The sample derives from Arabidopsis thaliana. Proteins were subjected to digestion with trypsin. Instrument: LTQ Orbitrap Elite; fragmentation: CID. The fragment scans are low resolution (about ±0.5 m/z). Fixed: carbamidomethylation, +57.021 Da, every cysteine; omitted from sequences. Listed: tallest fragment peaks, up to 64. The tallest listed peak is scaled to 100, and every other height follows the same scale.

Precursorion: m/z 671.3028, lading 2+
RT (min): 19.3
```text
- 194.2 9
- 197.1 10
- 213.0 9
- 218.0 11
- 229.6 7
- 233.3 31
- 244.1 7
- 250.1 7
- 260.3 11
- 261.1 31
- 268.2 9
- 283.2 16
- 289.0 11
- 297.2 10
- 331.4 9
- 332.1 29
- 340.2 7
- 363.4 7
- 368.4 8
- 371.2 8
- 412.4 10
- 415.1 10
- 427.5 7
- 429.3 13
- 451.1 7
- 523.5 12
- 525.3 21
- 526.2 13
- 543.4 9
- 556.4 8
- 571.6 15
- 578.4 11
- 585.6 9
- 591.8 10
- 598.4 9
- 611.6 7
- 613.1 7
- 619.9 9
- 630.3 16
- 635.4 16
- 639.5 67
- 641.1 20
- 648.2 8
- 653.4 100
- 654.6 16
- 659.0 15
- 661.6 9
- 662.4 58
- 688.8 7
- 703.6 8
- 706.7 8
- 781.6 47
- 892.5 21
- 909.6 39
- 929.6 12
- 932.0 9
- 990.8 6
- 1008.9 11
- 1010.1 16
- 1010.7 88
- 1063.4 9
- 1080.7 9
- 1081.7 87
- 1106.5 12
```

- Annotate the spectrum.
  a(2) (233.3) | b(2) (261.1) | b(3) (332.1) | y(5) (523.5) | b(5)-H2O (543.4) | y(6)-NH3 (635.4) | prec-H2O++ (662.4) | y(7) (781.6) | y(8)-NH3 (892.5) | y(8) (909.6) | y(9) (1010.7) | y(10) (1081.7)

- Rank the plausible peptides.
  M[Oxidation]IATQEEM[Oxidation]SAAK (99%)

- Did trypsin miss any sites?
  None present.

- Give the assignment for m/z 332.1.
  What appears at m/z 332.1 is b(3), namely the first 3 residues (MIA), charge 1+.